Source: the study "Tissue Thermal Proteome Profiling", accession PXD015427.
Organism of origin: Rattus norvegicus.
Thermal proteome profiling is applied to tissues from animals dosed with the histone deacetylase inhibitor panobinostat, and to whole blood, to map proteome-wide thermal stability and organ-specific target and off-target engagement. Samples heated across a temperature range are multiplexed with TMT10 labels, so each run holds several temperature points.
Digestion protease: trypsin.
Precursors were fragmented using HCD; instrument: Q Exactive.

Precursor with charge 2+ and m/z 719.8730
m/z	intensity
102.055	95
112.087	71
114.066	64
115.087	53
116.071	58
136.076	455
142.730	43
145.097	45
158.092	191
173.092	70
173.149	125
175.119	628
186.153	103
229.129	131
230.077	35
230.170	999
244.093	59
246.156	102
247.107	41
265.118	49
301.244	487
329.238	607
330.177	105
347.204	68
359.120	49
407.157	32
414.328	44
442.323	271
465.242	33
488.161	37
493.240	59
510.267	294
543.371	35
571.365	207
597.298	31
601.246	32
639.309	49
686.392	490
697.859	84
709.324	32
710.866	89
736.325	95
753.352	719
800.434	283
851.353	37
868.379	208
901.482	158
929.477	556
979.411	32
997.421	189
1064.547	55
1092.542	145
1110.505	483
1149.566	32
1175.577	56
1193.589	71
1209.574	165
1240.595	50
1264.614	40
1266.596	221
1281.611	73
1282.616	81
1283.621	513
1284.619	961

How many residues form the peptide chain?
It contains 10 residues.

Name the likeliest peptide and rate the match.
1. (tmt)-VIEDNEYTAR | very strong

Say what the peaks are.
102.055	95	Imm-E
112.087	71	Imm-R-NH3
114.066	64	?
115.087	53	?
116.071	58	?
136.076	455	Imm-Y
142.730	43	?
145.097	45	internal TA-CO
158.092	191	y1-NH3
173.092	70	internal TA
173.149	125	?
175.119	628	y1
186.153	103	?
229.129	131	y2-NH3
230.077	35	internal DN
230.170	999	tag ion
244.093	59	internal NE
246.156	102	y2
247.107	41	internal YT-H2O
265.118	49	internal YT
301.244	487	a1
329.238	607	b1
330.177	105	y3-NH3
347.204	68	y3
359.120	49	internal EDN
407.157	32	internal NEY
414.328	44	a2
442.323	271	b2
465.242	33	?
488.161	37	internal EDNE
493.240	59	y4-NH3
510.267	294	y4
543.371	35	a3
571.365	207	b3
597.298	31	?
601.246	32	?
639.309	49	y5
686.392	490	b4
697.859	84	?
709.324	32	?
710.866	89	precursor-H2O(2+)
736.325	95	y6-NH3
753.352	719	y6
800.434	283	b5
851.353	37	y7-NH3
868.379	208	y7
901.482	158	a6
929.477	556	b6
979.411	32	y8-H2O
997.421	189	y8
1064.547	55	a7
1092.542	145	b7
1110.505	483	y9
1149.566	32	?
1175.577	56	b8-H2O
1193.589	71	b8
1209.574	165	?
1240.595	50	?
1264.614	40	b9
1266.596	221	?
1281.611	73	?
1282.616	81	?
1283.621	513	?
1284.619	961	?

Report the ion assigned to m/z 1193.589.
m/z 1193.589 represents b8, namely the first 8 residues (VIEDNEYT), charge 1+.

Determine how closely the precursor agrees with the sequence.
Against the calculated m/z of 719.8724, the error is +0.8 ppm.

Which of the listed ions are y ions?
y1, y2, y3, y4, y5, y6, y7, y8 and y9.

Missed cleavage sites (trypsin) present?
Zero missed sites.